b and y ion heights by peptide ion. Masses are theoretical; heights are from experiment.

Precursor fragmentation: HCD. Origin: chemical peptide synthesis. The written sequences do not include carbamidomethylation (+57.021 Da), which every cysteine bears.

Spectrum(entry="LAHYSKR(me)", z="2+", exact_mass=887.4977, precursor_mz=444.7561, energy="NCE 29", mz=[185.128, 189.135, 317.230, 322.187, 352.696, 388.214, 404.262, 485.251, 567.325, 704.384, 775.421], y=[3, 10, 1, 15, 100, 29, 14, 1, 40, 11, 3], ion=["b2", "y1", "y2", "b3", "y5++", "y6++", "y3", "b4", "y4", "y5", "y6"])

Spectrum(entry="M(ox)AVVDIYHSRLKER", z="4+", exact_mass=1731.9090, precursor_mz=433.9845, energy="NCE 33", mz=[175.119, 219.080, 304.162, 309.182, 318.148, 351.224, 363.537, 394.741, 401.232, 432.257, 439.574, 463.270, 472.597, 520.273, 532.244, 544.802, 601.344, 651.337, 658.857, 708.391, 757.926], y=[27, 7, 2, 18, 7, 2, 11, 36, 12, 3, 12, 100, 8, 1, 2, 75, 42, 2, 75, 30, 2], ion=["y1", "b2", "y2", "y7+++", "b3", "y5++", "y8+++", "y6++", "y9+++", "y3", "y10+++", "y7++", "y11+++", "b13+++", "b5", "y8++", "y9++", "b11++", "y10++", "y11++", "y12++"])

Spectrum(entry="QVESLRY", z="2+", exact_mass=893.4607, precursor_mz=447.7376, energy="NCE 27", mz=[182.081, 228.134, 338.182, 357.201, 451.266, 538.298, 557.293, 667.341, 713.394, 766.409], y=[100, 6, 14, 15, 8, 40, 19, 58, 59, 6], ion=["y1", "b2", "y2", "b6++", "y3", "y4", "b5", "y5", "b6", "y6"])

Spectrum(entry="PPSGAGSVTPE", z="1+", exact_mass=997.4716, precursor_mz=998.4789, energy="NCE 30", mz=[245.113, 282.145, 339.166, 346.161, 410.203, 467.225, 554.257, 653.325, 754.373, 901.426], y=[15, 16, 9, 10, 28, 17, 32, 65, 100, 20], ion=["y2", "b3", "b4", "y3", "b5", "b6", "b7", "b8", "b9", "y10"])

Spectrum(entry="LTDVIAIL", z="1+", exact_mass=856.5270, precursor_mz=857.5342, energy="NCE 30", mz=[215.139, 245.186, 316.223, 330.166, 429.234, 542.318, 613.356, 726.440], y=[10, 10, 1, 66, 100, 29, 76, 7], ion=["b2", "y2", "y3", "b3", "b4", "b5", "b6", "b7"])

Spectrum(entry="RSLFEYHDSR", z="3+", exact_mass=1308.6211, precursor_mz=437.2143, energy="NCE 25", mz=[257.622, 262.151, 339.154, 357.224, 377.178, 467.233, 504.293, 514.237, 524.746, 633.336, 677.300, 796.399], y=[60, 60, 80, 20, 50, 10, 30, 60, 50, 100, 20, 40], ion=["y4++", "y2", "y5++", "b3", "y3", "b7++", "b4", "y4", "b8++", "b5", "y5", "b6"])

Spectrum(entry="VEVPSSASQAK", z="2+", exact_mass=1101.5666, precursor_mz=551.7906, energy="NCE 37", mz=[147.113, 218.150, 229.118, 328.187, 346.208, 388.201, 433.241, 504.278, 591.310, 678.342, 757.373, 775.394, 874.463], y=[2, 3, 100, 4, 3, 21, 10, 5, 13, 21, 5, 61, 6], ion=["y1", "y2", "b2", "b3", "y3", "y8++", "y4", "y5", "y6", "y7", "b8", "y8", "y9"])

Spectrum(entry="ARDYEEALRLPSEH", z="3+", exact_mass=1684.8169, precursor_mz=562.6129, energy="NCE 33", mz=[156.077, 228.146, 285.119, 343.172, 372.151, 461.759, 469.204, 506.236, 526.280, 552.775, 582.288, 609.317, 635.278, 657.844, 672.333, 701.360, 729.847, 738.389, 764.321, 765.881, 835.358, 851.473, 948.442], y=[77, 2, 4, 5, 2, 7, 8, 1, 3, 13, 3, 8, 5, 3, 4, 17, 5, 1, 9, 100, 4, 2, 2], ion=["y1", "b2", "y2", "b3", "y3", "y8++", "y4", "b4", "y9++", "b9++", "y5", "b10++", "b5", "b11++", "y11++", "b12++", "y12++", "y6", "b6", "b13++", "b7", "y7", "b8"])

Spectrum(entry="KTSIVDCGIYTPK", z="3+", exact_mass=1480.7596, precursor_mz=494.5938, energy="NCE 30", mz=[147.113, 159.095, 230.150, 244.166, 254.642, 265.171, 311.184, 322.684, 345.213, 419.710, 430.266, 477.223, 508.277, 529.334, 621.361, 644.361, 678.382, 804.392, 838.413, 861.413, 953.440, 974.498], y=[27, 6, 17, 100, 6, 2, 2, 3, 26, 10, 49, 2, 71, 23, 17, 39, 66, 3, 17, 34, 16, 8], ion=["y1", "b3++", "b2", "y2", "y4++", "b5++", "y5++", "b6++", "y3", "y7++", "b4", "y8++", "y4", "b5", "y5", "b6", "y6", "b7", "y7", "b8", "y8", "b9"])

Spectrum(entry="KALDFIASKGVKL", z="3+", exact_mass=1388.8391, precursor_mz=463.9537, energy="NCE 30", mz=[132.102, 200.139, 260.197, 272.694, 313.223, 316.211, 344.705, 351.729, 359.265, 408.271, 416.287, 428.250, 481.805, 516.298, 539.319, 544.382, 565.832, 575.319, 595.861, 629.880, 631.414, 688.403, 702.451, 759.440, 815.535, 846.472, 962.603, 1077.630, 1130.657], y=[40, 8, 35, 5, 6, 14, 2, 21, 3, 6, 32, 30, 13, 5, 16, 17, 6, 100, 17, 16, 59, 27, 90, 8, 16, 5, 8, 11, 5], ion=["y1", "b2", "y2", "y5++", "b3", "y6++", "b6++", "y7++", "y3", "y8++", "y4", "b4", "y9++", "b10++", "y10++", "y5", "b11++", "b5", "y11++", "b12++", "y6", "b6", "y7", "b7", "y8", "b8", "y9", "y10", "b11"])

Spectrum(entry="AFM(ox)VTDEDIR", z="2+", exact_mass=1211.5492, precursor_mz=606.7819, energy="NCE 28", mz=[175.119, 219.113, 288.203, 366.148, 403.230, 465.217, 497.729, 532.273, 566.264, 571.263, 647.299, 748.347, 847.416, 994.451], y=[7, 40, 54, 55, 5, 7, 38, 13, 5, 13, 28, 100, 84, 34], ion=["y1", "b2", "y2", "b3", "y3", "b4", "y8++", "y4", "b5", "y9++", "y5", "y6", "y7", "y8"])

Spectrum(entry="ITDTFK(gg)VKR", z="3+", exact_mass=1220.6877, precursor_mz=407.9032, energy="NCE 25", mz=[175.119, 215.139, 303.214, 396.248, 402.282, 446.772, 504.285, 554.809, 644.420, 791.489, 892.536], y=[5, 6, 3, 6, 4, 20, 51, 100, 5, 4, 3], ion=["y1", "b2", "y2", "y5++", "y3", "y6++", "y7++", "y8++", "y4", "y5", "y6"])

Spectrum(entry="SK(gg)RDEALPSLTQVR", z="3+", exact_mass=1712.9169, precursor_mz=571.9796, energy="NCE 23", mz=[400.735, 402.246, 457.277, 457.738, 503.294, 506.265, 549.781, 606.323, 616.378, 656.846, 703.410, 730.348, 800.462, 913.547, 914.469], y=[100, 2, 6, 74, 10, 8, 4, 4, 6, 2, 11, 2, 69, 1, 51], ion=["y7++", "y3", "y8++", "b7++", "y4", "b8++", "b9++", "b10++", "y5", "b11++", "y6", "b5", "y7", "y8", "b7"])

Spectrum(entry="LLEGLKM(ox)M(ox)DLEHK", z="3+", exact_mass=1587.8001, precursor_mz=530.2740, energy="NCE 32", mz=[147.113, 227.175, 284.172, 413.214, 526.298, 532.249, 588.804, 617.302, 641.325, 681.823, 738.365, 788.361, 935.396, 1063.491], y=[13, 56, 41, 4, 23, 21, 11, 55, 51, 100, 50, 3, 17, 7], ion=["y1", "b2", "y2", "y3", "y4", "y8++", "b10++", "y10++", "y5", "y11++", "y12++", "y6", "y7", "y8"])